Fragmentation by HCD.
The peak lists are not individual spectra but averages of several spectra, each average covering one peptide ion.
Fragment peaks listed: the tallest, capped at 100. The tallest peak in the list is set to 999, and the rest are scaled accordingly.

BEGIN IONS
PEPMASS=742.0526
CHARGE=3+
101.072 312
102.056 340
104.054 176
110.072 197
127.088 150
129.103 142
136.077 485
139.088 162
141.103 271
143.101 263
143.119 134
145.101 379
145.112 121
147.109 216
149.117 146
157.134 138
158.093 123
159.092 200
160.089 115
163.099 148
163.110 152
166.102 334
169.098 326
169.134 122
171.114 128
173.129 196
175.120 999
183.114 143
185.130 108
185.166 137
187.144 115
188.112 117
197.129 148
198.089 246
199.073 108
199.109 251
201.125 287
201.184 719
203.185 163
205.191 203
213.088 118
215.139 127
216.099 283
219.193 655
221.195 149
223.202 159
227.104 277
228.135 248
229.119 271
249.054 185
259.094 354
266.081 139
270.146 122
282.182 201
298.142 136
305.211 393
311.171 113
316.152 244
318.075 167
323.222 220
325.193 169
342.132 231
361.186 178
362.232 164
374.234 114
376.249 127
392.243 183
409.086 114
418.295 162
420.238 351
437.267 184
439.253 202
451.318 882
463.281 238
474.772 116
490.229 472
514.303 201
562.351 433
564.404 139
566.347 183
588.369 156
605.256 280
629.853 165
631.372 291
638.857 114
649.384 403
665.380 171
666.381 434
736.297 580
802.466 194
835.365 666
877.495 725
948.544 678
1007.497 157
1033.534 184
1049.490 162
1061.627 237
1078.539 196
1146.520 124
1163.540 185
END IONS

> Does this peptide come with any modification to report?
Yes: an iTRAQ 8-plex tag on the N-terminus.

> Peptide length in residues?
18 residues.

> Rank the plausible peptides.
  (itraq8)-GTVSLDALNTLVMDEADR (99%)

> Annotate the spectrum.
y1+ = 175.120 | b6+ = 877.495 | b7+ = 948.544 | y7+ = 835.365 | y6+ = 736.297 | y4+ = 490.229 | b3+ = 562.351 | b4+ = 649.384 | whole tag = 305.211 | immonium E = 102.056 | b4-H2O+ = 631.372 | y5+ = 605.256 | int(SLD) = 316.152 | b2+ = 463.281 | b8+ = 1061.627 | y10+ = 1163.540 | y3+ = 361.186 | immonium M = 104.054 | b1+ = 362.232 | y9+ = 1049.490 | int(SLD-H2O) = 298.142 | y10-NH3+ = 1146.520 | y1-NH3+ = 158.093

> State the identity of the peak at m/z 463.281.
mz=463.281; ion=b2+; description=the first 2 residues (GT), charge 1+

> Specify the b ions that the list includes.
b1, b2, b3, b4, b6, b7 and b8.